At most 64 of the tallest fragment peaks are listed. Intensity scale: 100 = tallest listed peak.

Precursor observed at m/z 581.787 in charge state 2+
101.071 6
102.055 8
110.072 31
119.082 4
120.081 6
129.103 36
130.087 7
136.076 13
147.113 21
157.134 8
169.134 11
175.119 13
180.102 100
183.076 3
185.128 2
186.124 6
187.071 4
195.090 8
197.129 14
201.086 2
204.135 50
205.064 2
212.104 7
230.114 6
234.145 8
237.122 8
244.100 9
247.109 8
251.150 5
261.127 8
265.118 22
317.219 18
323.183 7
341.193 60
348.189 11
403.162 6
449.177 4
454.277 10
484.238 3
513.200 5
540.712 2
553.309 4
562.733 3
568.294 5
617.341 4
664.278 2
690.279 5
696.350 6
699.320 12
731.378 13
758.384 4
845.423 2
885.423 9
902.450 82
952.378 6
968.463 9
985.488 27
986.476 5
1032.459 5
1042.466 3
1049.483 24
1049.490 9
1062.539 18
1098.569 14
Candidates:
* IM[+15.9949]GNNYIHGK - confident
Elemental formula: C50H79N15O15S; Explained intensity: 54%; Source protein: Elongation factor 2 (Tb10.70.2650, Q38BE4); Protein positions: 413-422; Order taken from the database: none
Fragment matches: y1 (147.113), y2 (204.135), y3 (341.193), y4 (454.277), y5 (617.341), y6 (731.378), y7 (845.423), y8 (902.450), y9 (1049.483), b2 (261.127), y1-H2O (129.103), y1-NH3 (130.087), y2-H2O (186.124), y3-H2O (323.183), y8-NH3 (885.423), y9-CH4SO (985.488), y9-NH3 (1032.459), b2-CH4SO (197.129), b7-CH4SO (758.384), internal-HG (195.090), internal-M[+15.9949]G (205.064), internal-IH (251.150), internal-GNNY (449.177), immonium H (110.072), immonium Y (136.076)

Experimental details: Sample source (organism): Trypanosoma brucei. Conditions of this sample: material: cells; time: bloodstream form. Protease for the digest: trypsin. Tandem mass spectra were obtained on Q Exactive. The software merged each recognised isotope cluster into one peak at charge 1.